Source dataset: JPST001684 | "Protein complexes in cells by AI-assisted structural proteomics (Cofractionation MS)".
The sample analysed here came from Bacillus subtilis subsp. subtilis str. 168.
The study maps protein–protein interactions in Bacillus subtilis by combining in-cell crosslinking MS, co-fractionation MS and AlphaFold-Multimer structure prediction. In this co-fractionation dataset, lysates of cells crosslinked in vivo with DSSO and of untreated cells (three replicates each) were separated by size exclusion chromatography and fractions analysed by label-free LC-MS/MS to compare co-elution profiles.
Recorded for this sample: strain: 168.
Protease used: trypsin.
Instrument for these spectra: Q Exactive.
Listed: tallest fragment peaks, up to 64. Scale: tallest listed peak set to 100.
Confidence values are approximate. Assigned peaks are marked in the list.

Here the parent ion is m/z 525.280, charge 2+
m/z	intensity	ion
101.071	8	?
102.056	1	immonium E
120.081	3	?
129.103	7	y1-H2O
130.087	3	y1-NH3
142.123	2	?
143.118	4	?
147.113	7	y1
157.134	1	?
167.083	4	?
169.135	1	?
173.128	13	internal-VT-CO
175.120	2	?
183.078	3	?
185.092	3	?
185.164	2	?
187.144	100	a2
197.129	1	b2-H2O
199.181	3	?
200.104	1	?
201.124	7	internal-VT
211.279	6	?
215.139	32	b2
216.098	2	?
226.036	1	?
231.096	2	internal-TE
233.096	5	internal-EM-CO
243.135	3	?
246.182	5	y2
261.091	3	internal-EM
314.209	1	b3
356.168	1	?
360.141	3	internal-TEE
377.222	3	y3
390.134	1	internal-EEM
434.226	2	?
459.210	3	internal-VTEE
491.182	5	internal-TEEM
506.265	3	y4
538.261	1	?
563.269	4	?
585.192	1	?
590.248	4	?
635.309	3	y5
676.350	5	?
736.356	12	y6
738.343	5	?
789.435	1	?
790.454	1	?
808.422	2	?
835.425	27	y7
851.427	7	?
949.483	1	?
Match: TLVTEEMVK
Est. probability: 0.99
Theoretical neutral mass: 1048.5474 Da; Share of listed intensity explained: 75%; Bonds covered: 7 of 8; Observed mass: 1048.545 Da; Specificity: one end was not made by the enzyme